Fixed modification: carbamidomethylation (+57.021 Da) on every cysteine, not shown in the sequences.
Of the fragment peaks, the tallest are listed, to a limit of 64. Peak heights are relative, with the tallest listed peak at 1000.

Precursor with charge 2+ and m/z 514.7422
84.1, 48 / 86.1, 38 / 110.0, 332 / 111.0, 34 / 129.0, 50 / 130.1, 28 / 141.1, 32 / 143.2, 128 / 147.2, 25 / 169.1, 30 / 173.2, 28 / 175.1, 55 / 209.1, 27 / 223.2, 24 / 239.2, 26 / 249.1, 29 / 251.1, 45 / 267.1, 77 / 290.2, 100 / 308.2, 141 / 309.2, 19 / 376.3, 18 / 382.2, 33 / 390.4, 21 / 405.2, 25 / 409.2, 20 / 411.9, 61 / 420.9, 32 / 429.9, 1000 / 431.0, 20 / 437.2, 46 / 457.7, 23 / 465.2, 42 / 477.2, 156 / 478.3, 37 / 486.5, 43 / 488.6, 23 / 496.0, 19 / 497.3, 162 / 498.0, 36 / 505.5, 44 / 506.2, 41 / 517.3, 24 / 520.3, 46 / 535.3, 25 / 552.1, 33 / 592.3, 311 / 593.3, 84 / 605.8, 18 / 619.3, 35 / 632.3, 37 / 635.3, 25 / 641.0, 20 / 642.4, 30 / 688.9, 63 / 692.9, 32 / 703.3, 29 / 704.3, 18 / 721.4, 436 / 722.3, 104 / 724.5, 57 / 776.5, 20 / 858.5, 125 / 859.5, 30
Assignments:
* 592.3 = y(5)
* 290.2 = b(3)
* 437.2 = b(4)
* 721.4 = y(6)-H2O
* 147.2 = a(2)
* 409.2 = a(4)
* 593.3 = y(5) M+1
Call: SSDFSRSSR
Assignment confidence: weak
Close rivals: -

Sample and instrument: The sample derives from Homo sapiens. The digestion used trypsin. Fragmentation by HCD; spectra measured on Orbitrap Eclipse. Fragments were measured at unit resolution, so match them within 0.5 m/z.